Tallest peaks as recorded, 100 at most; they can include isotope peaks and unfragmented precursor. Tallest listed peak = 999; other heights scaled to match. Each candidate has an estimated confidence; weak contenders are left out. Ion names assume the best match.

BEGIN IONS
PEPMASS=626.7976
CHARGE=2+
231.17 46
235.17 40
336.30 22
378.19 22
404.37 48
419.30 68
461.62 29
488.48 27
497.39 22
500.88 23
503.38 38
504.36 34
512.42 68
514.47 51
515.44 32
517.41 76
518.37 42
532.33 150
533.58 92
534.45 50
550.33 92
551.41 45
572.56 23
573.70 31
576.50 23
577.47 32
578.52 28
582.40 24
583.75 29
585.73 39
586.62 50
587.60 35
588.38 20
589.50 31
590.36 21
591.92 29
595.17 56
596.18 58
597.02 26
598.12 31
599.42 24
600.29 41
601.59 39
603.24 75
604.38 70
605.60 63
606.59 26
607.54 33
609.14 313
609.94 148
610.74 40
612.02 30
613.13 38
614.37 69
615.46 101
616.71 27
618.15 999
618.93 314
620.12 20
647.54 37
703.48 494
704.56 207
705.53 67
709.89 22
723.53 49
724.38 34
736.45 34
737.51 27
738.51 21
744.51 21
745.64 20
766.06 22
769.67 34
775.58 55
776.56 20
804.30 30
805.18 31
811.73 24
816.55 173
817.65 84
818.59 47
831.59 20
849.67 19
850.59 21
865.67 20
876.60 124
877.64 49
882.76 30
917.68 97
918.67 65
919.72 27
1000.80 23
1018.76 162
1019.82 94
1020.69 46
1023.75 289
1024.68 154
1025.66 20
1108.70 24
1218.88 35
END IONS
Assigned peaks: y3 +NDR at 404.37; y4 +L at 517.41; y6 +AD at 703.48; y7 +I at 816.55; y8 +T at 917.68; y9 +T at 1018.76; b2 +SM(ox) at 235.17; b3 +T at 336.30; b5 +TI at 550.33; b7 +AD at 736.45; b8 +L at 849.67; y5-H2O at 614.37; y5-NH3 at 615.46; b4-H2O at 419.30; b5-H2O at 532.33; b8-H2O at 831.59; precursor-H2O^2 at 618.15; b5 isotope at 551.41; y6 isotope at 704.56; y7 isotope at 817.65; y8 isotope at 918.67; y9 isotope at 1019.82
Proposed peptides:
- SM(ox)TTIADLNDR (99%)
Modified residues: oxidation on M2; Calculated mass: 1251.5765 Da; Precursor mass error: +3.3 ppm; Share of listed intensity explained: 45%; Backbone bonds with an ion: 6 of 10; Measured neutral mass: 1251.581 Da

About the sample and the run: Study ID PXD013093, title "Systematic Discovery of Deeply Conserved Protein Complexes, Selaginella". The sample was taken from Selaginella moellendorffii. Sample details: run type: fraction series; material: green tissue; extract: native protein extract, size exclusion chromatography; fraction: SEC fraction 26. Peptides were generated by digestion with trypsin. Acquisition instrument: Orbitrap Fusion Lumos. Expect fragment mass errors of up to 0.5 m/z.